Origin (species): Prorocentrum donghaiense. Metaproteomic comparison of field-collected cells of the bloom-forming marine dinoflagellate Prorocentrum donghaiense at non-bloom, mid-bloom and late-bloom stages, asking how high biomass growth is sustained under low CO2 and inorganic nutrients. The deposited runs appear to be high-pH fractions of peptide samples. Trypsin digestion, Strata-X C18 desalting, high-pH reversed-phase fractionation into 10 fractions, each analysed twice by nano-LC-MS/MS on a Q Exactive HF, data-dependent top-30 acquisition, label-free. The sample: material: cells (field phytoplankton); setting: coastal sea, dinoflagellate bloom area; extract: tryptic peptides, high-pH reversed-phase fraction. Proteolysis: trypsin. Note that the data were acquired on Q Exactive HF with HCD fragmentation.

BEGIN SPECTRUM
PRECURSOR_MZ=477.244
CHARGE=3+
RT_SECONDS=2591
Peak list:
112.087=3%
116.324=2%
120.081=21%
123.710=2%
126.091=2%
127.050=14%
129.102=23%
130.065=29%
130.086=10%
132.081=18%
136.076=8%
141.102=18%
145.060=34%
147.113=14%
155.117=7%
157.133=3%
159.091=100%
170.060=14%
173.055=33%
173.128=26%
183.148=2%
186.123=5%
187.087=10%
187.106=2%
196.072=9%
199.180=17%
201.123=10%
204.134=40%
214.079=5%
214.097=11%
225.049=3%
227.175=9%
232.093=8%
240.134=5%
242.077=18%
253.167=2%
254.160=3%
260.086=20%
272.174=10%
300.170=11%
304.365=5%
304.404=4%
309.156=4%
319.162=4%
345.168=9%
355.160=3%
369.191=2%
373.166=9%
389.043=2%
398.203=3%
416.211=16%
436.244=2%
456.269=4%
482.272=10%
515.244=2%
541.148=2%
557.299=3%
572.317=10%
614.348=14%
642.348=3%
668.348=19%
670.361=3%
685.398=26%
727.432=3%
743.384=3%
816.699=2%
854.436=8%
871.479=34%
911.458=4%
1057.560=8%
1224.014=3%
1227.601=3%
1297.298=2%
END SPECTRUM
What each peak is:
y1+: 147.113
y2+: 204.134
y3+: 319.162
y4+: 416.211
y5+: 572.317
y6+: 685.398
y7+: 871.479
y7++: 436.244
y8+: 1057.560
b2+: 173.055
b3+: 260.086
b4+: 373.166
y1-H2O+: 129.102
y1-NH3+: 130.086
y2-H2O+: 186.123
y2-NH3+: 187.106
y4-H2O+: 398.203
y7-NH3+: 854.436
b3-H2O+: 242.077
b4-H2O+: 355.160
a2+: 145.060
a3+: 232.093
SL-CO internal: 173.128
SL internal: 201.123
RP internal: 254.160
LW-CO internal: 272.174
LW internal: 300.170
RPD internal: 369.191
WLR internal: 456.269
LRPD internal: 482.272
WWLR internal: 642.348
imm(R-NH3): 112.087
imm(W): 159.091
Candidate sequences:
1. DGSLWWLRPDGK	0.99
Calculated monoisotopic mass: 1428.7150 Da; Bonds covered: 10 of 11; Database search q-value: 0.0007; Residues the ladder does not order: D1-G2